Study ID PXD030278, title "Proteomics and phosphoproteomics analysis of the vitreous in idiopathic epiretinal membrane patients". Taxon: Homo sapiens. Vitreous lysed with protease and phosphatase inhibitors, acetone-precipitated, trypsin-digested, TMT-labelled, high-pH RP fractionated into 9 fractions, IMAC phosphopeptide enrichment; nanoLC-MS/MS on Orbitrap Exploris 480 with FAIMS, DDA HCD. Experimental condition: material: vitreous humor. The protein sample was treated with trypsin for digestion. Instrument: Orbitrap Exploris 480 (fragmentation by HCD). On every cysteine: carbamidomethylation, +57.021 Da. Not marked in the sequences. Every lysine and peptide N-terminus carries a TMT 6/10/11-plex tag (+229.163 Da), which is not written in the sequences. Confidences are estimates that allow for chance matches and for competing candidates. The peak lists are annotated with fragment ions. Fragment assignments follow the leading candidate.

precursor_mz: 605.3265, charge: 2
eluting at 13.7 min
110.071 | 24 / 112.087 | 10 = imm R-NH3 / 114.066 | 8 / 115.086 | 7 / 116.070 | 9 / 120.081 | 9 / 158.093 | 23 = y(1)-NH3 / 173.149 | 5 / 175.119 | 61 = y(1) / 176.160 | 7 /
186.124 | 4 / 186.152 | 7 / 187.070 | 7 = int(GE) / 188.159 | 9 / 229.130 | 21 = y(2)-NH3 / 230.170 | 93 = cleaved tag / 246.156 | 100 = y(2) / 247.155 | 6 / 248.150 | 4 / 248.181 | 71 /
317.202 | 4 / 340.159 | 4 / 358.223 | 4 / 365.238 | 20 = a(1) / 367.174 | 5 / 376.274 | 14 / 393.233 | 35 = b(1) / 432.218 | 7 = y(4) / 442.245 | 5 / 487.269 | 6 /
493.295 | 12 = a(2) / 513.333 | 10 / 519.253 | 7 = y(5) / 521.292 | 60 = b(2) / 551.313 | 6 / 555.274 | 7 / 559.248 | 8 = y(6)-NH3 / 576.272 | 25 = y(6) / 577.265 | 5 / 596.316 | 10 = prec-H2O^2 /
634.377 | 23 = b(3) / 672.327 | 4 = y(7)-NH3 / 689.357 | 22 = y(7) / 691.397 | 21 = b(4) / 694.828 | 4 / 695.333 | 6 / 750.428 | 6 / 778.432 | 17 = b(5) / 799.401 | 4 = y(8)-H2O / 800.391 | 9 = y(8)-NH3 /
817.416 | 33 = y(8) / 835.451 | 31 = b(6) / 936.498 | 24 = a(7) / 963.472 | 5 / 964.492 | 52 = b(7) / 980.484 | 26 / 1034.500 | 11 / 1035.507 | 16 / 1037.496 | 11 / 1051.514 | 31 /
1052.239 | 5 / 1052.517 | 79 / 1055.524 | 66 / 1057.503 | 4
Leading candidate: YQLGSGEAR
Confidence: high
Mods: only the fixed ones; Mass error: +2.6 ppm; Share of listed intensity explained: 59%; Protein match: Basement membrane-specific heparan sulfate proteoglycan core protein (HSPG2, P98160); Protein positions: 4273-4281; Neutral mass: 1208.638 Da; Order taken from the database: none